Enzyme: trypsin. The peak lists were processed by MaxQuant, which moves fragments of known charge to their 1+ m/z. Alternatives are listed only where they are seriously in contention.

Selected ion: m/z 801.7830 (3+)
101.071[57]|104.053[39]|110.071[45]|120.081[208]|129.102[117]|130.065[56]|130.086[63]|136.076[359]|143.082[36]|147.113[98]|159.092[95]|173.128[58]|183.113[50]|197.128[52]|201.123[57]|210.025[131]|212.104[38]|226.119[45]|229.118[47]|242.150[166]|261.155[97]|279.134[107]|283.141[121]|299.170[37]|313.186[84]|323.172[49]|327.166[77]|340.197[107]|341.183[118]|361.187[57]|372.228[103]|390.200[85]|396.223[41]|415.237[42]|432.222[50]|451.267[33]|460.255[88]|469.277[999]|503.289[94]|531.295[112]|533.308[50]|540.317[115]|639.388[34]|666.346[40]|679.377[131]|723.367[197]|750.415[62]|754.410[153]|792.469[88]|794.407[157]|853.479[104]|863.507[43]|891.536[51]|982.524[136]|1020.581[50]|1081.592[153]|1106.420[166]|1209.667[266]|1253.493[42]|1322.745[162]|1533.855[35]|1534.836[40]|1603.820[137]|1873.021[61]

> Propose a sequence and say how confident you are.
AAVAFAPNKPLEIVEVDVAPPQK (0.99)

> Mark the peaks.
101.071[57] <immonium Q>|104.053[39] <unknown>|110.071[45] <unknown>|120.081[208] <immonium F>|129.102[117] <y1-H2O>|130.065[56] <unknown>|130.086[63] <y1-NH3>|136.076[359] <unknown>|143.082[36] <b2>|147.113[98] <y1>|159.092[95] <unknown>|173.128[58] <unknown>|183.113[50] <unknown>|197.128[52] <unknown>|201.123[57] <internal-VE-CO>|210.025[131] <unknown>|212.104[38] <internal-PN>|226.119[45] <internal-PQ>|229.118[47] <internal-VE>|242.150[166] <b3>|261.155[97] <unknown>|279.134[107] <unknown>|283.141[121] <internal-APN>|299.170[37] <unknown>|313.186[84] <b4>|323.172[49] <internal-PPQ>|327.166[77] <unknown>|340.197[107] <internal-PNK>|341.183[118] <unknown>|361.187[57] <unknown>|372.228[103] <y3>|390.200[85] <unknown>|396.223[41] <unknown>|415.237[42] <unknown>|432.222[50] <unknown>|451.267[33] <y4-H2O>|460.255[88] <b5>|469.277[999] <y4>|503.289[94] <unknown>|531.295[112] <b6>|533.308[50] <unknown>|540.317[115] <y5>|639.388[34] <y6>|666.346[40] <unknown>|679.377[131] <internal-PNKPLE>|723.367[197] <unknown>|750.415[62] <unknown>|754.410[153] <y7>|792.469[88] <unknown>|794.407[157] <unknown>|853.479[104] <y8>|863.507[43] <unknown>|891.536[51] <unknown>|982.524[136] <y9>|1020.581[50] <unknown>|1081.592[153] <y10>|1106.420[166] <unknown>|1209.667[266] <b12>|1253.493[42] <unknown>|1322.745[162] <b13>|1533.855[35] <y14>|1534.836[40] <unknown>|1603.820[137] <unknown>|1873.021[61] <y17>

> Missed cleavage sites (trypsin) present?
No missed cleavages.

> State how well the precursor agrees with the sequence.
That is an error of +2.6 ppm, since the calculated m/z is 801.7809.

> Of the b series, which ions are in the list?
b2, b3, b4, b5, b6, b12 and b13.

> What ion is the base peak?
m/z 469.277: y4, the last 4 residues (PPQK), charge 1+.